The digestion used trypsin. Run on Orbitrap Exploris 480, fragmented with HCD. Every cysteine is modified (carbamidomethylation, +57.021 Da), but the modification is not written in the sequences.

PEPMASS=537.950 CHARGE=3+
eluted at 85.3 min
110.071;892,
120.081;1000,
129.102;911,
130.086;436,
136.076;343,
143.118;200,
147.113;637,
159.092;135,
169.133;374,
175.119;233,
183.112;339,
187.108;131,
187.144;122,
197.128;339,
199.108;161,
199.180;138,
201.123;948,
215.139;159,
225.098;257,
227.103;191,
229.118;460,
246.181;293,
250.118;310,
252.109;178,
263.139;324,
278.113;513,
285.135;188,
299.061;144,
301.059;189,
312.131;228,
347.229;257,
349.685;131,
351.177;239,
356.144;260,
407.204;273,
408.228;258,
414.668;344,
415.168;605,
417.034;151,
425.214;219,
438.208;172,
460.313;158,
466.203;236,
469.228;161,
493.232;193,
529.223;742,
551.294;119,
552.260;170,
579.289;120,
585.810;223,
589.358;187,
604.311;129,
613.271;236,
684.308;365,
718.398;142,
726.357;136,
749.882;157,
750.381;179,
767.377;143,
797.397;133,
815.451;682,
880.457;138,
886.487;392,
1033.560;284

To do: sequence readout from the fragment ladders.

The uncharged mass of the precursor at m/z 537.950 (3+) is 1610.828 Da.

Reading the y ions from the C-terminus, with water plus a proton (19.018) as the start:
y1 147.113: +128.095 = K
y2 246.181: +99.068 = V
y3 347.229: +101.048 = T
y4 460.313: +113.084 = L/I
y5 589.358: +129.045 = E
y6 718.398: +129.040 = E
y7 815.451: +97.053 = P
y8 886.487: +71.036 = A
y9 1033.560: +147.073 = F
From the end of the y ladder to the whole peptide (MH+): 578.28 = a gap, left open

b ladder as read from the N-terminus, with a proton (1.007) as the base:
b2 229.118: +228.111 = a mass that would fit D + L/I, or E + V, or M + P
b? 579.289: +350.171 = a gap, left open
b? 726.357: +147.068 = F
b? 797.397: +71.040 = A

Together the steps give [228.111][350.171]FAPEELTVK, with each open stretch written as its mass. Leu and Ile weigh the same, so both are written L.

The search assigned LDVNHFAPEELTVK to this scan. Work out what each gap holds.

The gap of 228.111 is LD, calculated 228.111.
The gap of 350.171 is VNH, calculated 350.170.
The whole peptide comes to 1610.830 Da, against 1610.828 measured.

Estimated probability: 0.99
Assignments:
147.113: y1+
246.181: y2+
347.229: y3+
460.313: y4+
589.358: y5+
718.398: y6+
815.451: y7+
408.228: y7++
886.487: y8+
1033.560: y9+
585.810: y10++
749.882: y13++
229.118: b2+
579.289: b5+
726.357: b6+
797.397: b7+
129.102: y1-H2O+
130.086: y1-NH3+
201.123: a2+
551.294: a5+
187.144: internal-LT-CO
197.128: internal-LT-H2O
199.108: internal-PE-CO
215.139: internal-LT
227.103: internal-PE
252.109: internal-NH
285.135: internal-HF
351.177: internal-VNH
356.144: internal-PEE
466.203: internal-DVNH
469.228: internal-PEEL
110.071: imm(H)
120.081: imm(F)
750.381: y13++ 13C